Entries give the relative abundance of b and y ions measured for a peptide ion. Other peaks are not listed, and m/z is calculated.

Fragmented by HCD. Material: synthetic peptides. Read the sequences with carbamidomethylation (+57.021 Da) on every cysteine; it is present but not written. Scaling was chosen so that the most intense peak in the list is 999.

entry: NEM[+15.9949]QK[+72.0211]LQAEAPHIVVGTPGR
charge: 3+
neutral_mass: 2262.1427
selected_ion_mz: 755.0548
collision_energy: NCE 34
peaks:
- [175.12, 329, "y1"]
- [232.14, 26, "y2"]
- [244.09, 274, "b2"]
- [329.19, 208, "y3"]
- [391.13, 271, "b3"]
- [430.24, 89, "y4"]
- [468.27, 244, "y9²⁺"]
- [487.26, 556, "y5"]
- [516.80, 451, "y10²⁺"]
- [519.19, 125, "b4"]
- [552.32, 166, "y11²⁺"]
- [586.33, 589, "y6"]
- [616.84, 102, "y12²⁺"]
- [652.36, 382, "y13²⁺"]
- [685.40, 999, "y7"]
- [716.39, 306, "y14²⁺"]
- [719.30, 193, "b5"]
- [772.93, 506, "y15²⁺"]
- [798.48, 492, "y8"]
- [832.39, 40, "b6"]
- [872.99, 168, "y16²⁺"]
- [935.54, 166, "y9"]
- [937.02, 57, "y17²⁺"]
- [1010.54, 55, "y18²⁺"]
- [1032.59, 983, "y10"]
- [1103.63, 300, "y11"]
- [1232.67, 180, "y12"]
- [1303.71, 270, "y13"]
- [1431.77, 134, "y14"]
- [1544.85, 66, "y15"]

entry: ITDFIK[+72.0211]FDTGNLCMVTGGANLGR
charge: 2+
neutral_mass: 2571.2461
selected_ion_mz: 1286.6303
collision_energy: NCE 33
peaks:
- [175.12, 224, "y1"]
- [215.14, 183, "b2"]
- [232.14, 231, "y2"]
- [330.17, 721, "b3"]
- [345.22, 178, "y3"]
- [459.27, 222, "y4"]
- [477.23, 689, "b4"]
- [530.30, 81, "y5"]
- [587.33, 206, "y6"]
- [590.32, 161, "b5"]
- [644.35, 612, "y7"]
- [745.40, 999, "y8"]
- [790.43, 98, "b6"]
- [844.46, 412, "y9"]
- [937.50, 36, "b7"]
- [975.50, 372, "y10"]
- [1419.68, 259, "y14"]

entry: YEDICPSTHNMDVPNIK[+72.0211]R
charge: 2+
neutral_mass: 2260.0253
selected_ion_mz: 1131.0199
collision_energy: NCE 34
peaks:
- [175.12, 230, "y1"]
- [293.11, 286, "b2"]
- [375.24, 139, "y2"]
- [408.14, 964, "b3"]
- [488.32, 54, "y3"]
- [521.22, 137, "b4"]
- [602.36, 39, "y4"]
- [648.33, 86, "y10²⁺"]
- [698.85, 41, "y11²⁺"]
- [699.41, 999, "y5"]
- [742.37, 34, "y12²⁺"]
- [790.90, 249, "y13²⁺"]
- [798.48, 995, "y6"]
- [913.51, 216, "y7"]
- [1044.55, 232, "y8"]
- [1158.59, 472, "y9"]
- [1295.65, 345, "y10"]
- [1396.70, 139, "y11"]
- [1483.73, 134, "y12"]
- [1580.78, 707, "y13"]

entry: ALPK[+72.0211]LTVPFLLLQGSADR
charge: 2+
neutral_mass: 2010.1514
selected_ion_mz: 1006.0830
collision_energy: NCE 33
peaks:
- [175.12, 61, "y1"]
- [185.13, 14, "b2"]
- [282.18, 9, "b3"]
- [290.15, 25, "y2"]
- [448.22, 7, "y4"]
- [482.30, 48, "b4"]
- [505.24, 30, "y5"]
- [595.38, 16, "b5"]
- [633.30, 31, "y6"]
- [696.43, 12, "b6"]
- [746.38, 35, "y7"]
- [782.48, 12, "b14²⁺"]
- [795.50, 9, "b7"]
- [859.46, 45, "y8"]
- [914.02, 30, "y16²⁺"]
- [972.55, 23, "y9"]
- [1119.62, 21, "y10"]
- [1216.67, 999, "y11"]
- [1315.74, 123, "y12"]
- [1416.78, 251, "y13"]
- [1529.87, 155, "y14"]
- [1729.98, 20, "y15"]
- [1827.04, 20, "y16"]

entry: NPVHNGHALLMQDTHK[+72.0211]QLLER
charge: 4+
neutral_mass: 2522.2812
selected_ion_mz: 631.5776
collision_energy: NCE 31
peaks:
- [175.12, 797, "y1"]
- [212.10, 219, "b2"]
- [304.16, 235, "y2"]
- [311.17, 367, "b3"]
- [366.21, 29, "y8³⁺"]
- [378.68, 809, "b7²⁺"]
- [414.20, 700, "b8²⁺"]
- [417.25, 197, "y3"]
- [429.76, 59, "y6²⁺"]
- [448.23, 177, "b4"]
- [470.74, 297, "b9²⁺"]
- [490.92, 82, "y11³⁺"]
- [498.29, 429, "y7²⁺"]
- [527.28, 83, "b10²⁺"]
- [530.33, 322, "y4"]
- [548.81, 623, "y8²⁺"]
- [589.99, 48, "y14³⁺"]
- [606.32, 154, "y9²⁺"]
- [658.39, 518, "y5"]
- [670.35, 128, "y10²⁺"]
- [692.69, 45, "y17³⁺"]
- [703.02, 52, "b18³⁺"]
- [735.87, 738, "y11²⁺"]
- [738.38, 696, "y18³⁺"]
- [756.35, 36, "b7"]
- [792.41, 999, "y12²⁺"]
- [803.75, 230, "y20³⁺"]
- [827.39, 43, "b8"]
- [848.96, 306, "y13²⁺"]
- [858.50, 419, "y6"]
- [884.47, 461, "y14²⁺"]
- [940.47, 15, "b9"]
- [953.00, 29, "y15²⁺"]
- [981.51, 253, "y16²⁺"]
- [995.56, 138, "y7"]
- [997.49, 108, "b17²⁺"]
- [1038.54, 98, "y17²⁺"]
- [1053.56, 9, "b10"]
- [1096.61, 15, "y8"]
- [1110.57, 10, "b19²⁺"]
- [1211.64, 103, "y9"]
- [1339.70, 22, "y10"]
- [1470.74, 64, "y11"]
- [1767.94, 24, "y14"]

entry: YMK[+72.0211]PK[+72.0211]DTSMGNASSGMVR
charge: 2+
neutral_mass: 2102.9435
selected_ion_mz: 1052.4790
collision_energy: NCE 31
peaks:
- [175.12, 347, "y1"]
- [274.19, 103, "y2"]
- [295.11, 187, "b2"]
- [462.25, 241, "y4"]
- [495.23, 461, "b3"]
- [505.23, 51, "y10²⁺"]
- [549.28, 70, "y5"]
- [599.27, 185, "y12²⁺"]
- [636.31, 121, "y6"]
- [699.31, 39, "b11²⁺"]
- [707.35, 125, "y7"]
- [778.34, 61, "b13²⁺"]
- [805.37, 498, "y15²⁺"]
- [905.43, 501, "y16²⁺"]
- [1009.46, 125, "y10"]
- [1095.50, 69, "b8"]
- [1096.49, 243, "y11"]
- [1197.54, 145, "y12"]
- [1312.56, 170, "y13"]
- [1512.68, 53, "y14"]
- [1609.73, 999, "y15"]
- [1830.77, 35, "b16"]

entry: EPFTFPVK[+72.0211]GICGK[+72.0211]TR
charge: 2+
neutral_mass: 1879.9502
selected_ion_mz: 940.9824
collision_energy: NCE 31
peaks:
- [175.12, 999, "y1"]
- [227.10, 828, "b2"]
- [276.17, 789, "y2"]
- [374.17, 191, "b3"]
- [475.22, 574, "b4"]
- [533.30, 694, "y4"]
- [581.82, 58, "y9²⁺"]
- [622.29, 355, "b5"]
- [674.83, 45, "b11²⁺"]
- [719.34, 131, "b6"]
- [806.42, 8, "y6"]
- [827.93, 85, "y13²⁺"]
- [863.44, 375, "y7"]
- [1018.52, 37, "b8"]
- [1063.56, 37, "y8"]
- [1075.55, 7, "b9"]
- [1188.63, 49, "b10"]
- [1406.75, 45, "y11"]
- [1605.80, 19, "b13"]